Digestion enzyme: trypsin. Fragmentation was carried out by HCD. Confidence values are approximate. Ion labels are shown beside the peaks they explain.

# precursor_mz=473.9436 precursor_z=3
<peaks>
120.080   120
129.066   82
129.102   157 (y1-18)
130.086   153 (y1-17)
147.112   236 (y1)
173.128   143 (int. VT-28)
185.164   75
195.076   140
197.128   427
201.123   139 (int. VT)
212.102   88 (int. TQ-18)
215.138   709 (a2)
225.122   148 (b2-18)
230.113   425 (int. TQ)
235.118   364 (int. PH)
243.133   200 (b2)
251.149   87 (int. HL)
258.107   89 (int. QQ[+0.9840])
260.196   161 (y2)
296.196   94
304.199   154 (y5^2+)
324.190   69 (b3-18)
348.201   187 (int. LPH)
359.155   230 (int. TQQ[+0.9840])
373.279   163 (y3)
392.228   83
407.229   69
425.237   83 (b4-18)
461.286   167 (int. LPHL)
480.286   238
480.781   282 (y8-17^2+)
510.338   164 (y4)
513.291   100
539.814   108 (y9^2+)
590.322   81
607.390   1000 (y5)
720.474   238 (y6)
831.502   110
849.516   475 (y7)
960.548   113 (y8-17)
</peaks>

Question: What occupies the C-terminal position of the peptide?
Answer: K = lysine.

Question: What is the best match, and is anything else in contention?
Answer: ELVTQQ[+0.9840]LPHLLK
Posterior probability: 98%

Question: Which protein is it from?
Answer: Protein S100-A13 (S100A13, Q99584), residues 40 to 51.

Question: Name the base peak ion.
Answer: That's y5 at m/z 607.390, in other words the last 5 residues (PHLLK), charge 1+.